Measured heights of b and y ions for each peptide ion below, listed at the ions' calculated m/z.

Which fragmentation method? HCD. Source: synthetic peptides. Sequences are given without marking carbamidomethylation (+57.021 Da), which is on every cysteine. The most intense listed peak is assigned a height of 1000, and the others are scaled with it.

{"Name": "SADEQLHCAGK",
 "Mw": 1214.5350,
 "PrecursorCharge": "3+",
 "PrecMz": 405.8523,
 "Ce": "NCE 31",
 "mz_values": [147.113,159.076,204.134,274.103,275.171,286.634,343.176,407.205,435.202,471.727,529.240,564.759,572.261,685.345,813.404,942.446],
 "intensity_values": [280,670,400,30,200,120,70,70,820,180,650,280,1000,600,200,30],
 "annotation": ["y1","b2","y2","b3","y3","y5++","y6++","y7++","y4","y8++","y9++","y10++","y5","y6","y7","y8"]}

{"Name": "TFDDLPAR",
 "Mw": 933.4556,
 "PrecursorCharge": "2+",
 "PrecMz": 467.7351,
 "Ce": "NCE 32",
 "mz_values": [175.119,246.156,249.123,343.209,364.150,456.293,479.177,571.320,686.347,833.415],
 "intensity_values": [120,20,120,310,40,630,30,330,1000,100],
 "annotation": ["y1","y2","b2","y3","b3","y4","b4","y5","y6","y7"]}

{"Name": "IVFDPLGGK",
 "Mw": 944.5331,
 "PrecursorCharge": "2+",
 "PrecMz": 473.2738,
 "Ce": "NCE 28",
 "mz_values": [204.134,213.160,261.156,367.198,374.240,416.732,471.293,586.320,733.388,832.456],
 "intensity_values": [20,430,100,20,20,20,720,130,1000,180],
 "annotation": ["y2","b2","y3","y7++","y4","y8++","y5","y6","y7","y8"]}

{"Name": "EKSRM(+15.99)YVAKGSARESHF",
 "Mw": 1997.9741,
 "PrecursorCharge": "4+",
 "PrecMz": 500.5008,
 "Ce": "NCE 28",
 "mz_values": [166.086,445.709,509.757,545.275,581.286,594.810,611.972],
 "intensity_values": [556,222,222,1000,889,222,889],
 "annotation": ["y1","y8++","y9++","y10++","y15+++","y11++","b16+++"]}

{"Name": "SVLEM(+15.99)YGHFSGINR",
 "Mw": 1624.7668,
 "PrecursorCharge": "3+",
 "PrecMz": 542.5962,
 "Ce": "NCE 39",
 "mz_values": [175.119,187.108,289.162,300.192,402.246,415.717,444.228,459.267,525.759,546.299,599.277,663.798,693.368,720.340,830.427,887.448,1050.512,1197.547],
 "intensity_values": [240,510,140,30,40,350,210,290,210,830,170,70,1000,60,350,520,290,20],
 "annotation": ["y1","b2","y2","b3","y3","y7++","y8++","y4","y9++","y5","y10++","y11++","y6","y12++","y7","y8","y9","y10"]}

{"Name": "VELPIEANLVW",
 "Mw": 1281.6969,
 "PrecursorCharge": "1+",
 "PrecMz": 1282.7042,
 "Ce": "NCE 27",
 "mz_values": [229.118,304.166,342.202,439.255,552.339,681.382,731.372,752.419,866.462,941.509,979.546,1054.593,1078.614],
 "intensity_values": [60,20,70,110,100,230,20,310,510,190,1000,60,310],
 "annotation": ["b2","y2","b3","b4","b5","b6","y6","b7","b8","y8","b9","y9","b10"]}

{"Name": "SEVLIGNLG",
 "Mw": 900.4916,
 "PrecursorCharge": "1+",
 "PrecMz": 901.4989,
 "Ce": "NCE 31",
 "mz_values": [189.123,217.082,316.150,429.234,473.272,542.318,586.356,599.340,826.467],
 "intensity_values": [30,290,1000,530,60,90,30,50,70],
 "annotation": ["y2","b2","b3","b4","y5","b5","y6","b6","b8"]}

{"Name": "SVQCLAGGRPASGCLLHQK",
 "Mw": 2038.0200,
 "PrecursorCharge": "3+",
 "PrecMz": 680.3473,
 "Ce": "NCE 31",
 "mz_values": [147.113,187.108,275.171,315.166,412.230,475.197,525.314,588.281,638.398,662.351,690.862,726.380,782.922,862.938,926.967,1110.572],
 "intensity_values": [60,250,110,180,160,90,20,40,20,130,660,1000,490,680,410,60],
 "annotation": ["y1","b2","y2","b3","y3","b4","y4","b5","y5","y12++","y13++","y14++","y15++","y16++","y17++","y10"]}

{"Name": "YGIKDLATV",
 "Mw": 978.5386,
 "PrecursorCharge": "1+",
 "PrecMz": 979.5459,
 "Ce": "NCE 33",
 "mz_values": [219.134,221.092,334.176,462.271,577.298,646.377,690.382,761.419,816.483,862.467],
 "intensity_values": [40,290,200,160,1000,270,550,490,30,150],
 "annotation": ["y2","b2","b3","b4","b5","y6","b6","b7","y8","b8"]}

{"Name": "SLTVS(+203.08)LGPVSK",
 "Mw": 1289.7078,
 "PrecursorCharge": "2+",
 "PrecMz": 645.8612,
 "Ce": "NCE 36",
 "mz_values": [147.113,201.123,234.145,302.171,333.213,401.239,430.266,487.287,600.372],
 "intensity_values": [10,230,290,190,20,40,660,1000,360],
 "annotation": ["y1","b2","y2","b3","y3","b4","y4","y5","y6"]}